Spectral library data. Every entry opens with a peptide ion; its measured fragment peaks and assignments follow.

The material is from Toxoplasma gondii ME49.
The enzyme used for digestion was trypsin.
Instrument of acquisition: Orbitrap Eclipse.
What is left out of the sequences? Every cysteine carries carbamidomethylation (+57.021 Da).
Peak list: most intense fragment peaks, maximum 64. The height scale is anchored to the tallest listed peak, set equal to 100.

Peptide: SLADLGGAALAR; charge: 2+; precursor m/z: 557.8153
[
84.044: 2
84.081: 5
86.096: 27 imm L/I
87.055: 2
99.056: 2
110.071: 6
120.081: 3
129.102: 3
130.086: 3
136.076: 2
141.103: 1
143.392: 1
147.113: 3
157.133: 2
158.093: 2 y1-NH3
159.092: 6
171.113: 2 internal LG
173.129: 68 a2
175.119: 6 y1
181.520: 5
186.124: 2
187.071: 2 internal AD
187.088: 2
201.124: 43 b2
230.129: 2
237.136: 2
246.156: 3 y2
251.149: 2
254.151: 2 b3-H2O
258.124: 2
269.187: 2
272.162: 6 b3
300.158: 4 internal LAD
340.226: 2
341.182: 2
359.241: 3 y3
369.178: 5 b4-H2O
370.202: 2
387.188: 17 b4
387.240: 2
388.211: 5
413.256: 2 y4-NH3
430.279: 7 y4
454.261: 2
455.249: 2
472.278: 4 a5
482.266: 2 b5-H2O
500.276: 2 b5
501.319: 3 y5
615.358: 100 y7
625.326: 2
661.342: 2
728.441: 36 y8
843.468: 40 y9
845.449: 2
896.505: 2 y10-H2O
901.428: 2
914.505: 65 y10
946.460: 2
1044.539: 2
]
Assignment confidence: 0.99

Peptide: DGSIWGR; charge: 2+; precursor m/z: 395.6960
[
72.080: 17
84.044: 4
84.080: 10
85.039: 4
86.096: 100 imm L/I
88.039: 7 a1
101.071: 5
102.054: 6
110.071: 13
112.086: 2 imm R-NH3
116.070: 3
120.080: 44
127.049: 4
129.102: 12
130.065: 3
130.086: 3
136.075: 3
138.090: 2
141.102: 3
143.117: 3
145.060: 8 a2
147.112: 8
155.117: 7
158.092: 6 y1-NH3
159.091: 12 imm W
173.055: 15 b2
173.128: 37 internal SI-CO
175.119: 34 y1
181.496: 4
183.113: 4 internal SI-H2O
192.111: 3
196.072: 4
197.128: 4
201.123: 12 internal SI
214.082: 4
215.138: 5
224.067: 3
232.094: 4 a3
232.140: 17 y2
233.164: 10
242.077: 7 b3-H2O
260.088: 7 b3
261.160: 2
298.151: 3
309.156: 2
314.697: 7
353.667: 3
363.188: 5
383.214: 10
384.166: 5
401.194: 7 y3-NH3
418.219: 68 y3
434.261: 2
477.279: 3
479.281: 3
498.243: 4
523.270: 5
531.303: 24 y4
595.295: 14
618.336: 14 y5
675.353: 3 y6
677.380: 10
691.363: 2
724.339: 6
]
Assignment confidence: 0.99